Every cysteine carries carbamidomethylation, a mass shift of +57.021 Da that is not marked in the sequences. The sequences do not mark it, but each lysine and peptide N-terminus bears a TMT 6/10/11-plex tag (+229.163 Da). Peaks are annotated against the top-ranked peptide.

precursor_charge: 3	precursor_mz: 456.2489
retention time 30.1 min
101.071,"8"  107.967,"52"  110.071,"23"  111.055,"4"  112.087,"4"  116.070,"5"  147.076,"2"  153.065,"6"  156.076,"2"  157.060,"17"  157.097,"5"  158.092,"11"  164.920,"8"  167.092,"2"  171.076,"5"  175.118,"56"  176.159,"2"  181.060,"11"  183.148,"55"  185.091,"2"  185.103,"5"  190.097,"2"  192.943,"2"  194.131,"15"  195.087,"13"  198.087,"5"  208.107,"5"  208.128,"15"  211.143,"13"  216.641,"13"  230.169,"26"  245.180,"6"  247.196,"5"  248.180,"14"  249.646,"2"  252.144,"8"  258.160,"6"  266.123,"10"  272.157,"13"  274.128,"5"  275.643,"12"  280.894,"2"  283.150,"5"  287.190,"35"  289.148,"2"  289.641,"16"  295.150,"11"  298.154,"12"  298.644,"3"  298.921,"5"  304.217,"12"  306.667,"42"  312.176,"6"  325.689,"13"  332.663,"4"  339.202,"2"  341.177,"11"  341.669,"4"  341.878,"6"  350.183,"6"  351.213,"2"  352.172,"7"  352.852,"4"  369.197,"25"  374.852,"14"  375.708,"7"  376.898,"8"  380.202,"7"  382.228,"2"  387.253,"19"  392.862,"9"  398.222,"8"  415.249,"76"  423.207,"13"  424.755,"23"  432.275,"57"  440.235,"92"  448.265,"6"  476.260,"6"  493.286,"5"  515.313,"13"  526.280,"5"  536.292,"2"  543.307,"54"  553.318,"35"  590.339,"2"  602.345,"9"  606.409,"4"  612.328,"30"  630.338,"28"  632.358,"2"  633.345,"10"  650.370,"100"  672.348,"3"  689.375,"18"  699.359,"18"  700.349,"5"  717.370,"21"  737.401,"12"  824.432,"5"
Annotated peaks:
immonium Q	101.071
immonium H	110.071
immonium R-NH3	112.087
int SP-CO	157.097
y1-NH3	158.092
int GH-CO	167.092
y1	175.118
int PI-CO	183.148
int SP	185.091
y3^2	185.103
int GH	195.087
int PI	211.143
whole tag	230.169
int AGH	266.123
b1	287.190
y2-NH3	295.150
y2	312.176
y6^2	325.689
int PIAG	339.202
y3-NH3	352.172
y3	369.197
a2	387.253
b2-NH3	398.222
b2	415.249
y4-NH3	423.207
y4	440.235
int PIAGH	476.260
a3	515.313
b3-NH3	526.280
y5-NH3	536.292
b3	543.307
y5	553.318
a4	602.345
b4-H2O	612.328
b4	630.338
y6-NH3	633.345
y6	650.370
a5	689.375
b5-H2O	699.359
b5-NH3	700.349
b5	717.370
y7	737.401
y8	824.432
Peptide: GQQSSPIAGHR, probability 99%
Theoretical neutral mass: 1365.7316 Da
Mass error: -4.9 ppm
Bond coverage: 10 of 10
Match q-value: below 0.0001
Protein: Structure-specific endonuclease subunit SLX4 (Slx4, Q6P1D7)
Neutral mass: 1365.725 Da
Order not shown by the fragments: none

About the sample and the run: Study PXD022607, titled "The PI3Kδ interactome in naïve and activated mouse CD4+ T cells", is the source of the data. Species sampled: Mus musculus. Conditions of this sample: material: CD4+ T cell blasts; extract: streptavidin affinity purification; mixed: p110δ-AviTag vs control pull-down, unstimulated vs TCR-stimulated. Protease for the digest: trypsin. Recorded with HCD fragmentation (instrument: Q Exactive Plus).